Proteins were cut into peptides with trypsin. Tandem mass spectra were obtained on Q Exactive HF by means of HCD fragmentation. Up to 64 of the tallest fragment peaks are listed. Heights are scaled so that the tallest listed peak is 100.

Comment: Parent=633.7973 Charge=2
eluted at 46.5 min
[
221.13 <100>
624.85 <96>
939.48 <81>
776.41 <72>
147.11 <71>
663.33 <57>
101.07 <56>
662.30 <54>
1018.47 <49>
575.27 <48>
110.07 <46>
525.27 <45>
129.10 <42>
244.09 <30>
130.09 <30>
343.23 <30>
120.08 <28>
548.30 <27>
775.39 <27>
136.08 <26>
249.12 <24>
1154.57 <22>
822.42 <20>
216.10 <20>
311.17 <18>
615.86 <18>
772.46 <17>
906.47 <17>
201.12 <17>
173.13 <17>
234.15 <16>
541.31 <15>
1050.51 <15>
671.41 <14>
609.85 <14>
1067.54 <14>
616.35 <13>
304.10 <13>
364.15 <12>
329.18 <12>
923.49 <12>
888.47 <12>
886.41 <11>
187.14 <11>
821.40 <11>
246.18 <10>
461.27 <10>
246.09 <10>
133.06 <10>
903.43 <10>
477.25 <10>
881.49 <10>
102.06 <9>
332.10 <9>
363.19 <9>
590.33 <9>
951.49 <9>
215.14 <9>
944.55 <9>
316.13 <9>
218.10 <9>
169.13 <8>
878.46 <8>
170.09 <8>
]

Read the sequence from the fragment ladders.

The neutral mass of the precursor (m/z 633.7973, 2+) is 1265.580 Da.

y ladder as read from the C-terminus, with water plus a proton (19.018) as the base:
y1 147.11: +128.09 = K
y2 234.15: +87.04 = S
y3 363.19: +129.04 = E
y5 575.27: +212.08 = a gap, perhaps D + P
y6 662.30: +87.03 = S
y7 775.39: +113.09 = L/I
y9 1018.47: +243.08 = a gap, perhaps D + Q, or E + N
Delta (MH+ - last y): 248.12 = a gap, perhaps F + T

b ions: N-terminus first, starting mass one proton (1.007):
b2 249.12: +248.11 = a gap, perhaps F + T
b3 364.15: +115.03 = D

The complement of y 775.39 lies 128.05 from b 364.15: Q

So far the sequence reads [248.11 Da]DQLS[212.08 Da]ESK, with masses in place of the unread parts. L = Leu or Ile.

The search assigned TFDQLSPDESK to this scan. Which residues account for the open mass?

TF accounts for the 248.11 gap (calc. 248.116).
PD accounts for the 212.08 gap (calc. 212.080).
Total: 1265.578 Da calculated, 1265.580 Da from the precursor.

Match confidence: almost certain, 99%
Peak assignments: {"147.11": "y1", "234.15": "y2", "363.19": "y3", "575.27": "y5", "662.30": "y6", "775.39": "y7", "1018.47": "y9", "249.12": "b2", "364.15": "b3", "129.10": "y1-H2O", "130.09": "y1-NH3", "886.41": "y8-NH3", "221.13": "a2", "311.17": "internal QLS-H2O", "329.18": "internal QLS", "101.07": "immonium Q", "102.06": "immonium E", "120.08": "immonium F"}